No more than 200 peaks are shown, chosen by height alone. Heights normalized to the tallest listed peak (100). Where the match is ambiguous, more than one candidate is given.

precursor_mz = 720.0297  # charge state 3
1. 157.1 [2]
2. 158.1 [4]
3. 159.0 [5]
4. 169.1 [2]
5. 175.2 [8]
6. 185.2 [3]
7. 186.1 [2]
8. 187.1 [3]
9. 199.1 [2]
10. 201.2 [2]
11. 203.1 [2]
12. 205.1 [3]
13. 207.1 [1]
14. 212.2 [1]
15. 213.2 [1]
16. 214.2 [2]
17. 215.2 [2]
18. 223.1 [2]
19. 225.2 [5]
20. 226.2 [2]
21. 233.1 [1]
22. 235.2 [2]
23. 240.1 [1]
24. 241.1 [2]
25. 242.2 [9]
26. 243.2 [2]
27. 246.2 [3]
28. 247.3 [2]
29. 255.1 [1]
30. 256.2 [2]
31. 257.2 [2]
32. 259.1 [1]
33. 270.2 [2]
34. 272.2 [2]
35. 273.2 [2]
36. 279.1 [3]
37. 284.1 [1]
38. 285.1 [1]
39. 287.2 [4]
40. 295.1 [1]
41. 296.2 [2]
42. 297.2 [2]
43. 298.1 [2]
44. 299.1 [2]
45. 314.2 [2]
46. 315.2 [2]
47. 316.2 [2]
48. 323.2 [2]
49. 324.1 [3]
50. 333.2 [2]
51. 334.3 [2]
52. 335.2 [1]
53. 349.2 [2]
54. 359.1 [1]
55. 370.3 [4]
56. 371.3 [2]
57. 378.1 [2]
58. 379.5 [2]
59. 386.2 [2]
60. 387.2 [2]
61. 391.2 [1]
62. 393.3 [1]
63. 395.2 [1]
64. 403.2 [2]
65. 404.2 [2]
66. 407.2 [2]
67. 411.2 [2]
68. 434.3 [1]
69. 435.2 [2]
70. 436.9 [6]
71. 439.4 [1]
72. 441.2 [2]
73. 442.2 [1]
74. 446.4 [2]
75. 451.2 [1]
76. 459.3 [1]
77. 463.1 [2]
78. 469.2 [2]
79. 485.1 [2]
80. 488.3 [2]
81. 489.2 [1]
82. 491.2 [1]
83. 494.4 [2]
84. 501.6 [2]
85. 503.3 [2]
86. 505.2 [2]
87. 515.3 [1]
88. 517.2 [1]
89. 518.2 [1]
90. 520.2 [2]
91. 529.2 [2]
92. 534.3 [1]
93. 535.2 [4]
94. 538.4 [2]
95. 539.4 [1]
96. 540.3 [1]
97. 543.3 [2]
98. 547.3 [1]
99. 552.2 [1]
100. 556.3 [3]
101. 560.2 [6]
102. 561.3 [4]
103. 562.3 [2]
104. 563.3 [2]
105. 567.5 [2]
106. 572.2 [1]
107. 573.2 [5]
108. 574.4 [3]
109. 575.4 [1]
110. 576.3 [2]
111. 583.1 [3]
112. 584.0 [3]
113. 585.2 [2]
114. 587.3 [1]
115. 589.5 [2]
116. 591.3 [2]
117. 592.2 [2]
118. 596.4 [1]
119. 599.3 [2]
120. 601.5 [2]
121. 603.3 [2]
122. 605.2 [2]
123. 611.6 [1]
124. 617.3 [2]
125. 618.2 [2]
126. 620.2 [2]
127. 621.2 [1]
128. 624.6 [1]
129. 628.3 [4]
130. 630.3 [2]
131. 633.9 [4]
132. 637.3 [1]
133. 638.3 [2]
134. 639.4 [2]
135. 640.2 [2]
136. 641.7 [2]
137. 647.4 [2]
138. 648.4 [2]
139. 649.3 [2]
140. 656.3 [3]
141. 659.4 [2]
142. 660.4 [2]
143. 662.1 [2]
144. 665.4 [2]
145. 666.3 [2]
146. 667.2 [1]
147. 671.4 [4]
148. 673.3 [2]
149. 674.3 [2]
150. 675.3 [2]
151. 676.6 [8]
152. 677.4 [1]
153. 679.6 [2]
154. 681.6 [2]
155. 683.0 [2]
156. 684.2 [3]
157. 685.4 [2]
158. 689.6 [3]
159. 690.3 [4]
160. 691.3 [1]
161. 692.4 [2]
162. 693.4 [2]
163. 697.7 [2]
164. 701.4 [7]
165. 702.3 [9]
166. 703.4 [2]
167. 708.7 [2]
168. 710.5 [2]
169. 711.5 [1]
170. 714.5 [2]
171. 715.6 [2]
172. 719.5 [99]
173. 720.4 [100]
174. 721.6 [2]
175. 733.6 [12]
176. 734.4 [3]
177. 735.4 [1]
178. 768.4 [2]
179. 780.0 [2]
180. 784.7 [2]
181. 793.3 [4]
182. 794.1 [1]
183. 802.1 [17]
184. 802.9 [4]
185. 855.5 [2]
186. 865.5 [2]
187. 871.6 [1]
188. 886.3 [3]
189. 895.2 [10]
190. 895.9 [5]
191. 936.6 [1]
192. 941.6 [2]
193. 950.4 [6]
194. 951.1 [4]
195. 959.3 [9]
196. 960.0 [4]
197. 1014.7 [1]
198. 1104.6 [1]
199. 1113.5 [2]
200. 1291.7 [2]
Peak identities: 175.2 = y_1; 573.2 = y_4; 436.9 = y_7++; 733.6 = y_12++; 802.1 = y_13++; 895.2 = y_14++; 959.3 = y_15++; 242.2 = b_2; 370.3 = b_3; 693.4 = b_5; 871.6 = b_14++; 159.0 = Imm-W
Leading candidate: LQQWHSTIYESPDRLER [0.99]
Mods: none
Calculated mass: 2157.0603 Da
Intensity explained: 13%
Backbone bonds with an ion: 8 of 16
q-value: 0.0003
From protein: DNA-directed DNA polymerase (Tb11.02.0770, Q386I5)
Organism: Trypanosoma brucei
Precursor neutral mass: 2157.067 Da

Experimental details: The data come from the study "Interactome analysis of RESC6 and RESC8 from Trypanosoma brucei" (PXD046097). Organism of origin: Trypanosoma brucei. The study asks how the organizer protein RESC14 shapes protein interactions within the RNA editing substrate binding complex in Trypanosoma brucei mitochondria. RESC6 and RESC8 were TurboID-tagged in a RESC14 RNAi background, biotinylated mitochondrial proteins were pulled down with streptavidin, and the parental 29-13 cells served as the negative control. Biotin labelling (100 µM, 20 min), mitochondrial isolation, streptavidin bead pulldown, SDS-aided on-bead precipitation and trypsin digestion; nano-LC on a 65 cm CSH C18 column, Orbitrap Fusion Lumos, DDA with HCD and ion trap MS2. Sample details: strain: procyclic form 29-13; material: mitochondrial extract; extract: streptavidin pulldown of biotinylated proteins; genotype: RESC6-TurboID, RESC14 RNAi. The protein sample was treated with trypsin for digestion. Instrument and fragmentation method: Orbitrap Fusion Lumos, HCD. Fragment masses are of low resolution, good to about 0.5 m/z.